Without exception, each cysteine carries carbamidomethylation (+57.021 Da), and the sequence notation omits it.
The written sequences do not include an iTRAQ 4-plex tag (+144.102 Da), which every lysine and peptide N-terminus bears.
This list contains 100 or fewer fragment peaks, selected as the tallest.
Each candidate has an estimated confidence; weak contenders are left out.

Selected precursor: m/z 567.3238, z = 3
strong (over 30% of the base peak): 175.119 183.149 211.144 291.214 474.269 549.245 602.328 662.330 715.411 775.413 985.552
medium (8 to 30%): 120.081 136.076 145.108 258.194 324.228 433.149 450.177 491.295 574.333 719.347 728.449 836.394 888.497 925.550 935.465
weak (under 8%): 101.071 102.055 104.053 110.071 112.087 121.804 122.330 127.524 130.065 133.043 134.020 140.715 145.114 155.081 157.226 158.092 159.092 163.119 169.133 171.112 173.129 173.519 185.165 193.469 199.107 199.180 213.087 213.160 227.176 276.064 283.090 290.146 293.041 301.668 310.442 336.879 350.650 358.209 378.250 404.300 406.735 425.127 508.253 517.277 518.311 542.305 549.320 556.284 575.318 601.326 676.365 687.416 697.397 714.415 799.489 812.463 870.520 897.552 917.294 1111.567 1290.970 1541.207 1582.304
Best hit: LTDQLPLIIVCDR
ID confidence: confident, 99%
Monoisotopic mass: 1698.9460 Da; Intensity explained: 67%; Bond coverage: 11 of 12; Observed mass: 1698.950 Da
Fragment annotation: 175.119 -> y1 +R, 290.146 -> y2 +D, 450.177 -> y3 +C, 549.245 -> y4 +V, 662.330 -> y5 +I, 775.413 -> y6 +I, 888.497 -> y7 +L, 985.552 -> y8 +P, 258.194 -> b1 +L, 474.269 -> b3 +TD, 602.328 -> b4 +Q, 715.411 -> b5 +L, 812.463 -> b6 +P, 925.550 -> b7 +L, 158.092 -> y1-NH3, 433.149 -> y3-NH3, 697.397 -> b5-H2O, 574.333 -> a4, 687.416 -> a5, 897.552 -> a7, 183.149 -> int LP-CO, 185.165 -> int IV-CO, 199.180 -> int LI-CO, 211.144 -> int LP, 213.160 -> int IV, 227.176 -> int LI, 276.064 -> int CD, 324.228 -> int LPL, 101.071 -> immonium Q, 112.087 -> immonium R-NH3, 133.043 -> immonium C(cam), 145.108 -> intact tag

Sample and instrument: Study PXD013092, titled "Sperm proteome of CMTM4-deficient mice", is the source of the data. The sample derives from Mus musculus. Digestion protease: trypsin. Measurements were performed with Q Exactive as the instrument.